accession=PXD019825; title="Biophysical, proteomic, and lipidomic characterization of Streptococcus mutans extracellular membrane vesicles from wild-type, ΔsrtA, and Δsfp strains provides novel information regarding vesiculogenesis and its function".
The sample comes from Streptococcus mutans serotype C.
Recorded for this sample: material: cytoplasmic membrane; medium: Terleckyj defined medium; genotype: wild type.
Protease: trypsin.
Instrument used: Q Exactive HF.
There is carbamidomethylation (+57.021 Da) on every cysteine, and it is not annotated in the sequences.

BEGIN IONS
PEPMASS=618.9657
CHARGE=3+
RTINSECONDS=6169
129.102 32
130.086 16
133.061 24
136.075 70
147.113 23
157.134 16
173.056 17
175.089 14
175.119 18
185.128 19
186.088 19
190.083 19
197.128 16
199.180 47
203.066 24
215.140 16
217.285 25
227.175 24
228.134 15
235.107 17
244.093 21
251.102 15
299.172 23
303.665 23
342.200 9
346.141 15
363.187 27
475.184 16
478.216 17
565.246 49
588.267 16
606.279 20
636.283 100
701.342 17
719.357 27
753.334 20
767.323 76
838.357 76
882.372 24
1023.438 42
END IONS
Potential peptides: {"ILDFTELGQAMASDSEK": "very strong, 99%"}
Mods: none
Molecular formula: C79H127N19O30S
Monoisotopic mass: 1853.8717 Da
Explained intensity: 57%
Bonds covered: 11 of 16
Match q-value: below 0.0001
Protein match: ABC transporter ATP-binding protein (IGS65_006010, A0AAX1K0F5)
Species: Streptococcus mutans
Measured neutral mass: 1853.875 Da
Peak identities: 147.113: y1 +K, 363.187: y3 +SE, 478.216: y4 +D, 565.246: y5 +S, 636.283: y6 +A, 767.323: y7 +M, 838.357: y8 +A, 1023.438: y10 +GQ, 227.175: b2 +IL, 342.200: b3 +D, 719.357: b6 +FTE, 129.102: y1-H2O, 130.086: y1-NH3, 199.180: a2, 186.088: GQ internal, 203.066: SD internal, 299.172: LGQ internal